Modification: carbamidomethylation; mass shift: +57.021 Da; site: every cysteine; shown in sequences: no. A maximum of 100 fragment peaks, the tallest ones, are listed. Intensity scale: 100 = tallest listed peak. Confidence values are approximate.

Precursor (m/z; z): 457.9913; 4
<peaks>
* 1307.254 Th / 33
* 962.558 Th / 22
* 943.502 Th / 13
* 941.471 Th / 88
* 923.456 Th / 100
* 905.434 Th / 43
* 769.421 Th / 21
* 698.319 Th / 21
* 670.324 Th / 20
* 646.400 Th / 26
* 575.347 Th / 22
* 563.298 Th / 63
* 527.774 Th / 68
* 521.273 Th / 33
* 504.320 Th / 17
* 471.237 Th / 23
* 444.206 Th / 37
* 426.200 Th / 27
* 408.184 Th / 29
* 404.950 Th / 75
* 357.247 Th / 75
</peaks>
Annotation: [(357.247, "y3+"), (504.320, "y4+"), (575.347, "y5+"), (646.400, "y6+"), (941.471, "y9+"), (471.237, "y9++"), (527.774, "y10++"), (563.298, "y11++"), (444.206, "b5+"), (923.456, "y9-H2O+"), (426.200, "b5-H2O+")]
Putative peptide: TSTPGIFAIGDVAAFPLK + an aluminium ion in place of three protons (+23.958 Da) (site open) [low]

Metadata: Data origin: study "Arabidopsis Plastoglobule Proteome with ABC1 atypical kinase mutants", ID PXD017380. The sample material stems from Arabidopsis thaliana. Sample conditions: strain: Col-0; time: 2.5 weeks growth; medium: soil, 16 hour photoperiod. The digesting enzyme was trypsin. Acquisition instrument: Q Exactive.